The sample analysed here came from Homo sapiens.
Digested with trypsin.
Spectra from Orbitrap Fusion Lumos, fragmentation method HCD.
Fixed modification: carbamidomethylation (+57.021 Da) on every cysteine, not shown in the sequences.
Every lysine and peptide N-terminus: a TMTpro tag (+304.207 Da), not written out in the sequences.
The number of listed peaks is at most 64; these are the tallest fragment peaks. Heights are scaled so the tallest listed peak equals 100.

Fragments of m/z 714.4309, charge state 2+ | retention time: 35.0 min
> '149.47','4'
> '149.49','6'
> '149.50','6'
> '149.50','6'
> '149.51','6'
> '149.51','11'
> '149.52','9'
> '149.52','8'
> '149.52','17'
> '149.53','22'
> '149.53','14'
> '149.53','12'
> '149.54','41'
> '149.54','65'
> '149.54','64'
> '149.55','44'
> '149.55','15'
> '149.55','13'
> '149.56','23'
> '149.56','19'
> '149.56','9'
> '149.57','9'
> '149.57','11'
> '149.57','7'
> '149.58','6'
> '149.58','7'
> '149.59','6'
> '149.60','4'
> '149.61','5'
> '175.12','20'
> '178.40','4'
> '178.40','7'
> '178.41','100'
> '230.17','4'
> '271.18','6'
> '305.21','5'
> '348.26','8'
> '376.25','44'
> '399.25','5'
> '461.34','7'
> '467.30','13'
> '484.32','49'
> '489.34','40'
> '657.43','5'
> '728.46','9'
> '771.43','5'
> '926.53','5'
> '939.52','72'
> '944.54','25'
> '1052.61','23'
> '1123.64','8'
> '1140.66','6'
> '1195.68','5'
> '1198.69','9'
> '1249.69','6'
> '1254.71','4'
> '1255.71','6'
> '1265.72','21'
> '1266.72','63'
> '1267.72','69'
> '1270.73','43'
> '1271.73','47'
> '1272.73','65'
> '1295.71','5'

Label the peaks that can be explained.
175.12 y1 +R
484.32 y4 +PVI
771.43 y7 +ASE
939.52 y9 +PA
1052.61 y10 +L
376.25 b1 +A
489.34 b2 +L
657.43 b4 +PA
728.46 b5 +A
944.54 b7 +SE
1140.66 b9 +PV
271.18 y2-17
467.30 y4-17
926.53 b7-18
348.26 a1
461.34 a2
305.21 intact tag

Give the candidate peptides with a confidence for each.
ALPAASEPVIR [near certain]

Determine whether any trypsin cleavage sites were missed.
Zero missed sites.

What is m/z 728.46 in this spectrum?
What appears at m/z 728.46 is b5, namely the first 5 residues (ALPAA), charge 1+.